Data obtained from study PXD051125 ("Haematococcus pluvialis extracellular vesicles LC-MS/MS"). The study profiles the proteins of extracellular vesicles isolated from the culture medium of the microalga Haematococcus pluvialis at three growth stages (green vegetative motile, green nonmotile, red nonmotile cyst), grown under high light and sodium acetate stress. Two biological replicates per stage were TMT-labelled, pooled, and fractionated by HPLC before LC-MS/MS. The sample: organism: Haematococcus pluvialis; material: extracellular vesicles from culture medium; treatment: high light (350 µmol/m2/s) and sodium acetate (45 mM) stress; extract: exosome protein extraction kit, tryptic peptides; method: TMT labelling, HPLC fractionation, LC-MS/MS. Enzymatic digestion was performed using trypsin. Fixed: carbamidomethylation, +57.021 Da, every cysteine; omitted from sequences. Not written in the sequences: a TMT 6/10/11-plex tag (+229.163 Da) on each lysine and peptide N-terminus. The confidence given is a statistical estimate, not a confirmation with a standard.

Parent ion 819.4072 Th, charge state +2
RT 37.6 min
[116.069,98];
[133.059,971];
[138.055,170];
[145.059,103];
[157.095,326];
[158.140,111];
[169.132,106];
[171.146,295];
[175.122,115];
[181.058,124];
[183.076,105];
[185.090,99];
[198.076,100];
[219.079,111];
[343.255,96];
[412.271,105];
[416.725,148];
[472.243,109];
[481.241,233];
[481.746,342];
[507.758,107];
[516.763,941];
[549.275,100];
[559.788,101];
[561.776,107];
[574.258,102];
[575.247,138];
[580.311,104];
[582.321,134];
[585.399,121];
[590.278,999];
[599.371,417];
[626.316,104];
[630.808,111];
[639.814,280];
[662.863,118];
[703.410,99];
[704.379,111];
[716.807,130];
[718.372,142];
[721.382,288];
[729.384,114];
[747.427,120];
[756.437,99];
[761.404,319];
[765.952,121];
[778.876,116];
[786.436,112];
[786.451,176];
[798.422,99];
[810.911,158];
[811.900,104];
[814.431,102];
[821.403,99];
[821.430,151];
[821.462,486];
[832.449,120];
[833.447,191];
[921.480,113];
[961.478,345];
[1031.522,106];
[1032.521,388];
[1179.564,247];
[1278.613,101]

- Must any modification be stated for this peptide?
  Yes. To report: oxidation on M9.

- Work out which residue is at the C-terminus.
  Asparagine, symbol N.

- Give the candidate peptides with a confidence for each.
  ITEMGAEAM[Oxidation]VVGAN, probability 99%

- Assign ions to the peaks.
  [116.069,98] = ?;
[133.059,971] = y1;
[138.055,170] = ?;
[145.059,103] = ?;
[157.095,326] = ?;
[158.140,111] = ?;
[169.132,106] = ?;
[171.146,295] = ?;
[175.122,115] = ?;
[181.058,124] = ?;
[183.076,105] = ?;
[185.090,99] = ?;
[198.076,100] = ?;
[219.079,111] = ?;
[343.255,96] = b1;
[412.271,105] = ?;
[416.725,148] = ?;
[472.243,109] = ?;
[481.241,233] = ?;
[481.746,342] = ?;
[507.758,107] = ?;
[516.763,941] = ?;
[549.275,100] = ?;
[559.788,101] = ?;
[561.776,107] = ?;
[574.258,102] = ?;
[575.247,138] = ?;
[580.311,104] = ?;
[582.321,134] = ?;
[585.399,121] = ?;
[590.278,999] = ?;
[599.371,417] = ?;
[626.316,104] = ?;
[630.808,111] = ?;
[639.814,280] = ?;
[662.863,118] = ?;
[703.410,99] = ?;
[704.379,111] = b4;
[716.807,130] = ?;
[718.372,142] = ?;
[721.382,288] = ?;
[729.384,114] = ?;
[747.427,120] = ?;
[756.437,99] = ?;
[761.404,319] = b5;
[765.952,121] = ?;
[778.876,116] = ?;
[786.436,112] = ?;
[786.451,176] = ?;
[798.422,99] = ?;
[810.911,158] = ?;
[811.900,104] = ?;
[814.431,102] = b6-H2O;
[821.403,99] = ?;
[821.430,151] = ?;
[821.462,486] = ?;
[832.449,120] = b6;
[833.447,191] = ?;
[921.480,113] = ?;
[961.478,345] = b7;
[1031.522,106] = ?;
[1032.521,388] = b8;
[1179.564,247] = b9;
[1278.613,101] = b10

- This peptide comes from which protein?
  3-oxoacyl-[acyl-carrier-protein] reductase (HaLaN_12876, A0A699Z1P2, Haematococcus lacustris), residues 96 to 109; it is shared, with other genes numbering 1.

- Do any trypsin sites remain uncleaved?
  Missed sites: 0.